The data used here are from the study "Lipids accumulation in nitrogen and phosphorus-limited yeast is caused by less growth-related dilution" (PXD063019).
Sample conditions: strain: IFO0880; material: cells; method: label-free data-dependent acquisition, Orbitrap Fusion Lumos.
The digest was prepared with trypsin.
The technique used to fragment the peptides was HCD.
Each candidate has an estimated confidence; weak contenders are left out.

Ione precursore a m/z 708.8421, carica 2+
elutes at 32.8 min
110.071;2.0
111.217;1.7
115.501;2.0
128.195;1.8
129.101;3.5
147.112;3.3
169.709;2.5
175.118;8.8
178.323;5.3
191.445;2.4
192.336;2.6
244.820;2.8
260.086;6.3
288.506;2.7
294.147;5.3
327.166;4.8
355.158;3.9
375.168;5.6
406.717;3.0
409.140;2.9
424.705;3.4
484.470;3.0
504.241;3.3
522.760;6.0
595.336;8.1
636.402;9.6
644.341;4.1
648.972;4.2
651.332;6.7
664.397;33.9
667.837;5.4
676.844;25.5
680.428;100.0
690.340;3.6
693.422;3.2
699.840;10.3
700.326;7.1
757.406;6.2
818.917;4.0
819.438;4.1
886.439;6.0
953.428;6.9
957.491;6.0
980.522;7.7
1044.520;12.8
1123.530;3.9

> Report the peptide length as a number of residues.
Peptide length = 14 residues.

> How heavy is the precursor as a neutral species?
(m/z − 1.00728) × 2 = 1415.670 Da.

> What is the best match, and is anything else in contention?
{"DGSISAEHGLGVM[Oxidation]K": 0.99}

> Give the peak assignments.
mz,ion
676.84,precursor-CH4SO 2+
1044.52,y10
699.84,precursor-H2O 2+
700.33,precursor-NH3 2+
651.33,y13 2+
260.09,b3
757.41,y7
886.44,y8
957.49,y9
522.76,y10 2+
294.15,y2
1123.53,b12
355.16,b4-H2O
129.10,y1-H2O
147.11,y1
110.07,immonium H